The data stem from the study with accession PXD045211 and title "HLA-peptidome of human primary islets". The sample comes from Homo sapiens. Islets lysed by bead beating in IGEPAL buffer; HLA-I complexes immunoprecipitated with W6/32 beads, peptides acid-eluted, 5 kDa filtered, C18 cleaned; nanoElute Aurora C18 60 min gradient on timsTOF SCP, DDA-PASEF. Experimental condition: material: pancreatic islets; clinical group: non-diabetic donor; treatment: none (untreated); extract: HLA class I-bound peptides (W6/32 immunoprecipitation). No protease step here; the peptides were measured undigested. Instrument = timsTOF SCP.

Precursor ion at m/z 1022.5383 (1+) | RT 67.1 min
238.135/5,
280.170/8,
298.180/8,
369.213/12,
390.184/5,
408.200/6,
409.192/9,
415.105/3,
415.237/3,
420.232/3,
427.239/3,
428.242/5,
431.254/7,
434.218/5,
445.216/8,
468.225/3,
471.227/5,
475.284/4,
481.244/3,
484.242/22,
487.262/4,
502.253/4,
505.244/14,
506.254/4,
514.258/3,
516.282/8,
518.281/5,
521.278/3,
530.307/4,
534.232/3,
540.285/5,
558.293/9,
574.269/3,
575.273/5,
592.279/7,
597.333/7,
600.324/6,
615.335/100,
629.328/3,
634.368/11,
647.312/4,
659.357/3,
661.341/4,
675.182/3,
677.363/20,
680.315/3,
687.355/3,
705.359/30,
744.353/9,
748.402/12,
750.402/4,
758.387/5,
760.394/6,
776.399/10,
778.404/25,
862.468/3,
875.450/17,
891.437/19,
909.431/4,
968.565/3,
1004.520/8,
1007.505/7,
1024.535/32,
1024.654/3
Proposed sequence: FPYPSLADI
Est. probability: 99%
Mods: none | Elemental formula: C50H71N9O14 | Precursor mass error: +18.6 ppm | Share of listed intensity explained: 66% | Backbone bonds with an ion: 8 of 8 | Source protein: Homeobox and leucine zipper protein Homez (HOMEZ, Q8IX15) | Position in protein: 77-85 | Measured neutral mass: 1021.531 Da
Labelled peaks:
- internal PSL-H2O, 280.170
- internal PSL, 298.180
- internal PSLA, 369.213
- b3, 408.200
- y4, 431.254
- internal PYPS, 445.216
- internal PSLAD, 484.242
- b4, 505.244
- b4 isotope, 506.254
- y5, 518.281
- internal PYPSL, 558.293
- b5-H2O, 574.269
- b5, 592.279
- y6-H2O, 597.333
- y6, 615.335
- internal PYPSLA, 629.328
- a6, 677.363
- b6-H2O, 687.355
- b6, 705.359
- a7, 748.402
- b7-H2O, 758.387
- y7-H2O, 760.394
- b7, 776.399
- y7, 778.404
- y8, 875.450
- b8, 891.437
- p-H2O, 1004.520